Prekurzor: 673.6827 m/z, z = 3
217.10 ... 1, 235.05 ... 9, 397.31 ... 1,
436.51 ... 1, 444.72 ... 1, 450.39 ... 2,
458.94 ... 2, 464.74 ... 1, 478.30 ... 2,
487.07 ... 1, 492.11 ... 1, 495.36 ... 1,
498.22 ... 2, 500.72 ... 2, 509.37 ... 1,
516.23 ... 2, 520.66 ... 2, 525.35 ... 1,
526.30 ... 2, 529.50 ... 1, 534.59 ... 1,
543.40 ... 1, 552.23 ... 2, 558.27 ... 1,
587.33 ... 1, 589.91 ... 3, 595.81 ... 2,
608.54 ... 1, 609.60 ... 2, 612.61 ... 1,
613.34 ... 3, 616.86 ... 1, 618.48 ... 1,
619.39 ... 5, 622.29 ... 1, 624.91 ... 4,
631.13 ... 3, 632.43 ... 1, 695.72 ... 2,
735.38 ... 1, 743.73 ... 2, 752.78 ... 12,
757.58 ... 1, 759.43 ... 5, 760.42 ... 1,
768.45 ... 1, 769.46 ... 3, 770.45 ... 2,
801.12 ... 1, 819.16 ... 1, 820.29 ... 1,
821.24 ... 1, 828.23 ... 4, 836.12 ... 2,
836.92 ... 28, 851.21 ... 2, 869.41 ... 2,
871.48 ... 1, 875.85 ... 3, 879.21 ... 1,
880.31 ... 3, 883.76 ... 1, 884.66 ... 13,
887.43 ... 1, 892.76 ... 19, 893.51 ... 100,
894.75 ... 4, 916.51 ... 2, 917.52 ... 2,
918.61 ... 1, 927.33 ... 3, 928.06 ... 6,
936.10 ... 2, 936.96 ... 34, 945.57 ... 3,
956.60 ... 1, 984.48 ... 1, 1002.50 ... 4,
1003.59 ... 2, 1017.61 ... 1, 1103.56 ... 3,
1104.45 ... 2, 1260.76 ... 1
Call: WNKLNLFTGWKDPALSE [firm, 99%]
Modifications: none
Molecular formula: C95H139N23O26
Calculated mass: 2018.0262 Da
Precursor error: +0.1 ppm
Share of listed intensity explained: 40%
Bonds covered: 9 of 16
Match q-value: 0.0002
Protein: Phosphoglycerate mutase (gpm1, P36623)
Position in protein: 20-36
Species: Schizosaccharomyces pombe
Stretches of unproven order: W1-L6, K11-D12, P13-A14
Identified fragments: 235.05 -> y2+ | 759.43 -> y7+ | 945.57 -> y8+ | 1002.50 -> y9+ | 1103.56 -> y10+ | 769.46 -> b6+ | 916.51 -> b7+ | 752.78 -> b12++ | 836.92 -> b14++ | 892.76 -> b15++ | 936.96 -> b16++ | 613.34 -> y6-H2O+ | 884.66 -> b15-NH3++ | 760.42 -> y7+ M+1 | 770.45 -> b6+ M+1 | 1003.59 -> y9+ M+1 | 1104.45 -> y10+ M+1

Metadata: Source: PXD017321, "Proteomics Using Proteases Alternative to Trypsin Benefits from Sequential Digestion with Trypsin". Sample from Schizosaccharomyces pombe OY26. Sample details: strain: oy26; material: whole cell lysate; extract: in-gel digest with GluC. Cleaved with Glu-C. Acquisition details: instrument LTQ Orbitrap Elite, fragmentation CID. Fragment m/z values are accurate only to about 0.5.